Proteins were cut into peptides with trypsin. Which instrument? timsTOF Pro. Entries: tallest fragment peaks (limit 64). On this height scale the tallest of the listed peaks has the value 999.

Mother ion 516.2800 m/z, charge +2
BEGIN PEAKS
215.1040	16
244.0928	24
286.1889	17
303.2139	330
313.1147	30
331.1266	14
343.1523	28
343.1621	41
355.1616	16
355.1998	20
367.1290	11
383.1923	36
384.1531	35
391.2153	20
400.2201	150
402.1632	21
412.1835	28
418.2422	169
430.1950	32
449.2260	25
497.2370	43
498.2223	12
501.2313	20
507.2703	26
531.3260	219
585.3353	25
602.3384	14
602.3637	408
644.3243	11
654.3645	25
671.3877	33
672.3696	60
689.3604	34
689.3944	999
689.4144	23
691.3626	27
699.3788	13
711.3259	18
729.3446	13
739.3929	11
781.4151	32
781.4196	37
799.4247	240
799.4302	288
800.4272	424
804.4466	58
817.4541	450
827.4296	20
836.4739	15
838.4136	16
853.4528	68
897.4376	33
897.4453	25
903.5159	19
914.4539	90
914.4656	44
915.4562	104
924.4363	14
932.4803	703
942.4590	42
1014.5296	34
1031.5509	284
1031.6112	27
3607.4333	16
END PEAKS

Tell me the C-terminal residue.
R (arginine).

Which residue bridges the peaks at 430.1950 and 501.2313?
The gap amounts to 71.0363; the matching residue is alanine (A) at residue mass 71.0371.

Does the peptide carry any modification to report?
No, there is none to report.

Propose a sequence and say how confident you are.
VDQSAIDKR
Confidence: 99%
Runners-up: none

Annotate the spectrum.
ion	m/z
b2	215.1040
internal DQ	244.0928
y2-NH3	286.1889
y2	303.2139
internal DQS-H2O	313.1147
internal DQS	331.1266
b3	343.1621
internal QSAI	400.2201
internal DQSA	402.1632
b4-H2O	412.1835
y3	418.2422
b4	430.1950
b5	501.2313
precursor-H2O^2+	507.2703
y4	531.3260
y5-NH3	585.3353
y5	602.3637
y6-H2O	671.3877
y6-NH3	672.3696
y6	689.3944
b7-H2O	711.3259
b7	729.3446
y7-NH3	800.4272
y7	817.4541
y8-H2O	914.4656
y8-NH3	915.4562
y8	932.4803
precursor	1031.5509